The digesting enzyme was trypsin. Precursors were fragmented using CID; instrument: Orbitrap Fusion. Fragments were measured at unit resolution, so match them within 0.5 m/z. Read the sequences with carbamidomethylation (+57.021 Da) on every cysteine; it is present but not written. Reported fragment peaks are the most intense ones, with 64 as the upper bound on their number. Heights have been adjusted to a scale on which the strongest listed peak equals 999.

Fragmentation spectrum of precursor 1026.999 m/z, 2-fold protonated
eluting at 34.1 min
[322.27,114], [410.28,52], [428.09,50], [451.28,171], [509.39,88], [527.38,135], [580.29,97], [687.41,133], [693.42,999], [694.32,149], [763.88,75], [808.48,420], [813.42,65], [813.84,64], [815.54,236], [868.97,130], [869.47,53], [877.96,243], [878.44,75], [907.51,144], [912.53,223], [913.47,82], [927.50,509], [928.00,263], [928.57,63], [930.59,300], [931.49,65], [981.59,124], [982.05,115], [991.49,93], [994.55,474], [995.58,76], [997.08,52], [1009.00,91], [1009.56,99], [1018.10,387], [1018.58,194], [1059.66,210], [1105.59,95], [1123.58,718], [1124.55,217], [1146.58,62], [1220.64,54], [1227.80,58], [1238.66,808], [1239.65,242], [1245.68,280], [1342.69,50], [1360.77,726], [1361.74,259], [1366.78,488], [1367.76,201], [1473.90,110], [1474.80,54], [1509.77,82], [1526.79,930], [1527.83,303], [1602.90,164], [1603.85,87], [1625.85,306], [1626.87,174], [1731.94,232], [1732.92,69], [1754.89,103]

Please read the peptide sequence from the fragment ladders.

With m/z 1026.999 and charge 2+, the precursor has a neutral mass of 2051.983 Da.

With water plus a proton (19.018) as the starting point, the y ladder from the C-terminus reads:
y2 322.27: +303.25 = a gap (could be F + R, or M(+15.99) + R, in either order)
y3 451.28: +129.01 = E
y4 580.29: +129.01 = E
y5 693.42: +113.13 = L/I
y6 808.48: +115.06 = D
y7 907.51: +99.03 = V
y8 994.55: +87.04 = S
y9 1123.58: +129.03 = E
y10 1238.66: +115.08 = D
y11 1366.78: +128.12 = K/Q
y12 1526.79: +160.01 = C(+57.02)
y13 1625.85: +99.06 = V
y14 1754.89: +129.04 = E
From the last y ion to the whole peptide (MH+): 298.10 = an unresolved gap

Start at 1.007 (a proton) and follow the b series from the N-terminus:
b ion 527.38: +526.37 = an unresolved gap
b ion 687.41: +160.03 = C(+57.02)
b ion 815.54: +128.13 = K/Q
b ion 930.59: +115.05 = D
b ion 1059.66: +129.07 = E
b ion 1146.58: +86.92 = S
b ion 1245.68: +99.10 = V
b ion 1360.77: +115.09 = D
b ion 1473.90: +113.13 = L/I
b ion 1602.90: +129.00 = E
b ion 1731.94: +129.04 = E
Last b ion to whole peptide (MH+, less water): 303.04 = a gap (could be F + R, or M(+15.99) + R, in either order)

Partial sequence: [gap 298.10]EVC(K/Q)DESVDLEE[gap 303.25]. Any L could be I.

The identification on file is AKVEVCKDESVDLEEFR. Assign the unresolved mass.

298.10: AKV, 298.200 by calculation
303.25: FR, 303.170 by calculation
Calculated mass 2051.983 Da; observed 2051.983 Da.

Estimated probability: 0.99
Matched peaks: 322.27 (y2) | 410.28 (b4-H2O) | 451.28 (y3) | 509.39 (b5-H2O) | 527.38 (b5) | 580.29 (y4) | 687.41 (b6) | 693.42 (y5) | 694.32 (y5 iso1) | 763.88 (y12++) | 808.48 (y6) | 813.42 (y13++) | 815.54 (b7) | 868.97 (y14-H2O++) | 877.96 (y14++) | 907.51 (y7) | 912.53 (b8-H2O) | 913.47 (b8-H2O iso1) | 927.50 (y15++) | 930.59 (b8) | 931.49 (b8 iso1) | 991.49 (y16++) | 994.55 (y8) | 995.58 (y8 iso1) | 1018.10 (p-H2O++) | 1059.66 (b9) | 1105.59 (y9-H2O) | 1123.58 (y9) | 1124.55 (y9 iso1) | 1146.58 (b10) | 1220.64 (y10-H2O) | 1227.80 (b11-H2O) | 1238.66 (y10) | 1239.65 (y10 iso1) | 1245.68 (b11) | 1342.69 (b12-H2O) | 1360.77 (b12) | 1361.74 (b12 iso1) | 1366.78 (y11) | 1367.76 (y11 iso1) | 1473.90 (b13) | 1474.80 (b13 iso1) | 1509.77 (y12-NH3) | 1526.79 (y12) | 1527.83 (y12 iso1) | 1602.90 (b14) | 1603.85 (b14 iso1) | 1625.85 (y13) | 1626.87 (y13 iso1) | 1731.94 (b15) | 1732.92 (b15 iso1) | 1754.89 (y14)